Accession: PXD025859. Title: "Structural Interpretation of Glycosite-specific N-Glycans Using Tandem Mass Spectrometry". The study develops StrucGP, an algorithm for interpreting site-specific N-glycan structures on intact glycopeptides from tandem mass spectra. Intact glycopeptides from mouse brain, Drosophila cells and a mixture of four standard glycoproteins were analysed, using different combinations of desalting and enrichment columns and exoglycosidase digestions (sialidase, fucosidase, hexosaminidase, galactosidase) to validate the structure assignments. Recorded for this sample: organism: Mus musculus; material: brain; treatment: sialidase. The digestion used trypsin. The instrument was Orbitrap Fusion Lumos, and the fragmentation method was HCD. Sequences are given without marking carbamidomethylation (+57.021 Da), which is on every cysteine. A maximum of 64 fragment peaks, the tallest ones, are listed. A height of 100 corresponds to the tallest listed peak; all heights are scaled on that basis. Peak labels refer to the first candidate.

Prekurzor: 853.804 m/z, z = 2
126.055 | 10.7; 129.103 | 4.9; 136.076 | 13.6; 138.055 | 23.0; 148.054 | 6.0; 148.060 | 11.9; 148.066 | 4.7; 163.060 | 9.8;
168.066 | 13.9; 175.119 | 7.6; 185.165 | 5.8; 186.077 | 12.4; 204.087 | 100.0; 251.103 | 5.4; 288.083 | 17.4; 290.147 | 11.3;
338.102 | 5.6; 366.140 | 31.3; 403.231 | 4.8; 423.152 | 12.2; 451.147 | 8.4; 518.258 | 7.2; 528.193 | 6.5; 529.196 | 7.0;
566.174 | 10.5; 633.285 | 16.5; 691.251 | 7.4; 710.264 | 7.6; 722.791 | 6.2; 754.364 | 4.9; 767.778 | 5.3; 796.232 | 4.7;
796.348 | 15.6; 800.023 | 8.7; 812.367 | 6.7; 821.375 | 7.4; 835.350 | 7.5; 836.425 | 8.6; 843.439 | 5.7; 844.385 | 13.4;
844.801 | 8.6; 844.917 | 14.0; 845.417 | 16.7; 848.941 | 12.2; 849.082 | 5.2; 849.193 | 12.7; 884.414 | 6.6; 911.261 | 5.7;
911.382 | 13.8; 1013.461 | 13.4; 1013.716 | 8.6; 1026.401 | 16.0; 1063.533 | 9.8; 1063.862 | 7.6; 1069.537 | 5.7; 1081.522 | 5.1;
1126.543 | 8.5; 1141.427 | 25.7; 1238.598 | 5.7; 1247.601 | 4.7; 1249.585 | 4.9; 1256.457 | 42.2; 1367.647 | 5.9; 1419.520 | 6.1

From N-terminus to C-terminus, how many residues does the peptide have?
The peptide has 14 residues.

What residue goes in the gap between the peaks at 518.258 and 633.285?
Observed 115.027, residue mass 115.027, matched to aspartate (D).

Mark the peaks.
mz,ion
175.119,y1 +R
290.147,y2 +D
403.231,y3 +I
518.258,y4 +D
633.285,y5 +D
796.348,y6 +Y
911.382,y7 +D
1026.401,y8 +D
1141.427,y9 +D
1256.457,y10 +D
1419.520,y11 +Y
710.264,y11++
767.778,y12++ +D
288.083,b3 +GDD
451.147,b4 +Y
566.174,b5 +D
796.232,b7 +DD
911.261,b8 +D
423.152,a4
844.801,precursor-H2O++
136.076,immonium Y

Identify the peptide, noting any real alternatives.
GDDYDDDDYDDIDR
Certainty: 99%
Close rivals: none in contention

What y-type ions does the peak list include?
y1, y2, y3, y4, y5, y6, y7, y8, y9, y10, y11 and y12.

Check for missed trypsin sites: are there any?
None present.